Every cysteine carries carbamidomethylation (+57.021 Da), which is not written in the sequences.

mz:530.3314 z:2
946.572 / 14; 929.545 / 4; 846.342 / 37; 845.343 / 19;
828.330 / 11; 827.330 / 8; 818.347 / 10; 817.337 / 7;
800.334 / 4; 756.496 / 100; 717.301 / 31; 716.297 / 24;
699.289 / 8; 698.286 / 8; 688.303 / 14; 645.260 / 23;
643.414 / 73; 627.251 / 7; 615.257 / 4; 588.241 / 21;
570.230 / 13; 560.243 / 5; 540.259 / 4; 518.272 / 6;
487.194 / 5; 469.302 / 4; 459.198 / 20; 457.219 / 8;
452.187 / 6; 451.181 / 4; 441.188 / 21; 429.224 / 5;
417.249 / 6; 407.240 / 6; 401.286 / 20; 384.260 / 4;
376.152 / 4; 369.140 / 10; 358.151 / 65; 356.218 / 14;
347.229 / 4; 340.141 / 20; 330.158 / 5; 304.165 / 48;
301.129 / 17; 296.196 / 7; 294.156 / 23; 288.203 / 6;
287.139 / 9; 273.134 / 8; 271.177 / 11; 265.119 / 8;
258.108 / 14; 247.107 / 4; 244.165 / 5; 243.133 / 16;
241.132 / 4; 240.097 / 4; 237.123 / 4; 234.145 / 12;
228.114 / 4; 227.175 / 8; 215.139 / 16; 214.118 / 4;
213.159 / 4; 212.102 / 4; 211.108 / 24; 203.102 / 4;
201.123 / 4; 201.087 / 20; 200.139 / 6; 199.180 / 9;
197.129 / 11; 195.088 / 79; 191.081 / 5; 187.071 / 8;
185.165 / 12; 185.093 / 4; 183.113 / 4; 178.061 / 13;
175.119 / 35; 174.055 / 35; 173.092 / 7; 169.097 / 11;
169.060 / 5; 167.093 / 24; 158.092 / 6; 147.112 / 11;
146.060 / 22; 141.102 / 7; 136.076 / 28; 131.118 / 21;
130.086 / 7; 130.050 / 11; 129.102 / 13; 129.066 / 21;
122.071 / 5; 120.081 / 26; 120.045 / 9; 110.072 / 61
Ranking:
1) LW[+3.9949]ILEIIR (fairly high)
Mods: oxidation to kynurenine on W2
Matched intensity: 23%
Precursor neutral mass: 1058.648 Da
Stretches of unproven order: L4-E5
Ions assigned: y1 175.119, y2 288.203, y3 401.286, y5 643.414, y6 756.496, y7 946.572, b2 304.165, b3 417.249, y1-NH3 158.092, y2-NH3 271.177, y3-NH3 384.260, y7-NH3 929.545, internal ILE 356.218, internal ILEI 469.302

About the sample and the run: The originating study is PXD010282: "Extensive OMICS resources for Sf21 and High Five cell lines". Species listed for the study: Spodoptera frugiperda and Trichoplusia ni. Recorded for this sample: strain: Sf21; material: cells; extract: tryptic peptides, high pH reversed-phase prefractionated; method: MaxQuant Andromeda peak list, HCD FTMS. Enzyme: trypsin. Fragment m/z values are singly charged equivalents where a charge could be assigned, and as recorded otherwise.